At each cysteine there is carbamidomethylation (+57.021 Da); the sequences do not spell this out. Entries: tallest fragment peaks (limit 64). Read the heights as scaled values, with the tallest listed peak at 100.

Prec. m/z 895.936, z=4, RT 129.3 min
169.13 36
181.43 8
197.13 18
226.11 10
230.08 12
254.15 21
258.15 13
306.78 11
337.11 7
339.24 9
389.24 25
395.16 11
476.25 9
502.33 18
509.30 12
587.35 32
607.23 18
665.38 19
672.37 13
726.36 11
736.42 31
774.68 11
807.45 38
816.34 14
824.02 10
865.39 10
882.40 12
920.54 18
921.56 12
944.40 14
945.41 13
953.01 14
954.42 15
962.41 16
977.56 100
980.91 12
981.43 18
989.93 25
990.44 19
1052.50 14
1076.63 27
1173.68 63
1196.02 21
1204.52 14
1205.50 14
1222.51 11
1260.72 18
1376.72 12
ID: ESGYM(+15.99)HIQCTKPDTVGSALNDSPVGLAAYILEK, 90%
PTMs: oxidation on M5; Monoisotopic mass: 3579.7225 Da; Observed mass: 3579.715 Da; Residues the ladder does not order: E1-Q8, C9-V15, G16-S17, L19-D21, L31-K33
Marked peaks: 977.56 = y9; 1173.68 = y11; 807.45 = y7; 169.13 = int. PV-CO; 587.35 = y11++; 736.42 = y6; 1076.63 = y10; 389.24 = y3; 989.93 = b18++; 254.15 = int. PVG; 1196.02 = b22-NH3++; 665.38 = y5; 920.54 = y8; 981.43 = b18-NH3++; 1260.72 = y12; 197.13 = int. PV; 502.33 = y4; 962.41 = b8; 954.42 = b17++; 944.40 = b8-H2O; 1204.52 = b22++; 816.34 = b7-H2O; 945.41 = b17-H2O++; 258.15 = y2-H2O; 509.30 = int. PVGLAA; 882.40 = b15++; 230.08 = int. ND

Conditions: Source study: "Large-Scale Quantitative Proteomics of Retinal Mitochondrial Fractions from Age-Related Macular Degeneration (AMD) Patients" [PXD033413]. The sample was taken from Homo sapiens. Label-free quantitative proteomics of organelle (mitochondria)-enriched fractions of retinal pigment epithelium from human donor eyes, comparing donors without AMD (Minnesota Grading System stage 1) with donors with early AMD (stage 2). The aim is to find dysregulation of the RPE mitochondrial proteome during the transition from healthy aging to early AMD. Sample conditions: material: retinal pigment epithelium, organelle-enriched fraction; clinical group: early AMD (Minnesota Grading System stage 2). Digest: trypsin. The instrument was Orbitrap Fusion Lumos.